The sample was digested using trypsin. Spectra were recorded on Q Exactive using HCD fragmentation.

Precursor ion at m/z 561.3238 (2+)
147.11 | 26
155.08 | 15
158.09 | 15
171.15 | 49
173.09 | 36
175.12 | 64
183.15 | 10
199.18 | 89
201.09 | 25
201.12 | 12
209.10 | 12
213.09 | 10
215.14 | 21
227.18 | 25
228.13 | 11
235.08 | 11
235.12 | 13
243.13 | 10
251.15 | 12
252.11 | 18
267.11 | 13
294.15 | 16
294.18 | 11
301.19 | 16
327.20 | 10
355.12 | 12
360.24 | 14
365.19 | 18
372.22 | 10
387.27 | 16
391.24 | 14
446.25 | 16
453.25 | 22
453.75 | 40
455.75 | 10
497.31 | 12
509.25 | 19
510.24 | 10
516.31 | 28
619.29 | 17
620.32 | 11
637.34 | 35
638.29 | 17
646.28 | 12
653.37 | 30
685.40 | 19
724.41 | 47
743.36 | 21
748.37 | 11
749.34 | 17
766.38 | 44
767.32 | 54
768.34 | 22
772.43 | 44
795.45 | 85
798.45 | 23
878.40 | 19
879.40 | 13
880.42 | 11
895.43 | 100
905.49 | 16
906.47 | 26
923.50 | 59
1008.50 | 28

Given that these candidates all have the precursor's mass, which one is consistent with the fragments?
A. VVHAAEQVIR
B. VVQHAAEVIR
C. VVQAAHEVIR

Answer: C
The b and y ions that match come to 3 for A, 6 for B and 8 for C.

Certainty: almost certain
Peak assignments: 175.12 y1 | 387.27 y3 | 516.31 y4 | 653.37 y5 | 327.20 y5++ | 724.41 y6 | 795.45 y7 | 923.50 y8 | 158.09 y1-NH3 | 905.49 y8-H2O | 906.47 y8-NH3 | 453.25 y8-H2O++ | 453.75 y8-NH3++ | 171.15 a2